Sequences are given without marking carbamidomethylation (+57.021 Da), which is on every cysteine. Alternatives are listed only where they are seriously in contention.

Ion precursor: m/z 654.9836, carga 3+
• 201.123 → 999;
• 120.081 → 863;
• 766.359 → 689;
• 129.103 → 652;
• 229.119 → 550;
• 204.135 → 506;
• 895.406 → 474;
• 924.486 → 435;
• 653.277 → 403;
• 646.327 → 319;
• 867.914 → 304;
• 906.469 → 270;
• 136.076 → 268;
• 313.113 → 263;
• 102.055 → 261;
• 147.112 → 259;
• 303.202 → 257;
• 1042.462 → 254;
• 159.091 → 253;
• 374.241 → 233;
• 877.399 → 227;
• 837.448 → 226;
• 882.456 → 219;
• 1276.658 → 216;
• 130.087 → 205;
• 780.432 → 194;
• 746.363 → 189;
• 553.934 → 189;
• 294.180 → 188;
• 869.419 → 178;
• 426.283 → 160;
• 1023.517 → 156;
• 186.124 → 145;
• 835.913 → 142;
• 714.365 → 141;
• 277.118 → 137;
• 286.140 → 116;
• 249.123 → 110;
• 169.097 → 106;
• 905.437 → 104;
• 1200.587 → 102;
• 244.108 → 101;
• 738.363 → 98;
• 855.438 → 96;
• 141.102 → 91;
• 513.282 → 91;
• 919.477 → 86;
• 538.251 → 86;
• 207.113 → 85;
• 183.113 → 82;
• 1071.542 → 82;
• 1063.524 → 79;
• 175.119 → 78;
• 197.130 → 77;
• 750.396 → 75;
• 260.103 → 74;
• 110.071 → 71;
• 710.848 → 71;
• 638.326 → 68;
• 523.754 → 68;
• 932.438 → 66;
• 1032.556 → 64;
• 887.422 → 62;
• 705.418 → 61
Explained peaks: 147.112 y1 | 204.135 y2 | 303.202 y3 | 374.241 y4 | 646.327 y12²⁺ | 710.848 y13²⁺ | 746.363 y14²⁺ | 867.914 y16²⁺ | 932.438 y17²⁺ | 229.119 b2 | 286.140 b3 | 129.103 y1-H2O | 130.087 y1-NH3 | 186.124 y2-H2O | 714.365 y14-CH4SO²⁺ | 835.913 y16-CH4SO²⁺ | 201.123 a2 | 102.055 Imm-E | 110.071 Imm-H | 120.081 Imm-F | 159.091 Imm-W
Potential peptides:
1. VEGWAESQSM[+15.9949]HAFLAVGK (prob. 99%)
Formula: C87H131N23O27S; Mass error: -0.8 ppm; Explained intensity: 48%; Bond coverage: 10 of 17; Order taken from the database: S7-L14

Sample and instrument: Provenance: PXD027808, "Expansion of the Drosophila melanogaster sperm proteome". The origin of the sample is Drosophila melanogaster. Sample details: strain: w1118; material: sperm from seminal vesicles; time: 7 days old; medium: cornmeal medium. Digestion was done with trypsin. Data acquired on Q Exactive.